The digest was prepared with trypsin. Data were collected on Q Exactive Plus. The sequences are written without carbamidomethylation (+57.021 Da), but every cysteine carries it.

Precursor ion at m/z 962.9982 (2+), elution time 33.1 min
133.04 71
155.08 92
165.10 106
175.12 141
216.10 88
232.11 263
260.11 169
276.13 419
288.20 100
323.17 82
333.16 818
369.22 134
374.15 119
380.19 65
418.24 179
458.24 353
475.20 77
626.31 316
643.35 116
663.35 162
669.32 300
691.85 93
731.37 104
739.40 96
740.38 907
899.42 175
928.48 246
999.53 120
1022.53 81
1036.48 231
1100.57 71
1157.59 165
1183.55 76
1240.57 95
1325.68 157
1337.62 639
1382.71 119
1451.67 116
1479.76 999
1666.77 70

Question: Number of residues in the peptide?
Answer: Number of residues: 20.

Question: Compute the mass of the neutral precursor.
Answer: Applying (m/z − 1.00728) × 2 yields 1923.982 Da.

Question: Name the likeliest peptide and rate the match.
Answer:
* FQGLPGPAGTAGEVGKPGER (confidence 99%)

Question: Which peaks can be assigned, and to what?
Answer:
175.12,y1
458.24,y4
643.35,y6
928.48,y9
999.53,y10
1100.57,y11
1157.59,y12
1325.68,y14
663.35,y14++
1382.71,y15
691.85,y15++
1479.76,y16
740.38,y16++
276.13,b2
333.16,b3
731.37,y16-H2O++
155.08,int PG
323.17,int PGPA
380.19,int PGPAG

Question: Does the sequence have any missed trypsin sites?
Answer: Missed sites: 0.

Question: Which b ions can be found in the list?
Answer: b2 and b3.

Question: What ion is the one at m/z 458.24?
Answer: The ion y4 gives the peak at m/z 458.24; it corresponds to the last 4 residues (PGER), charge 1+.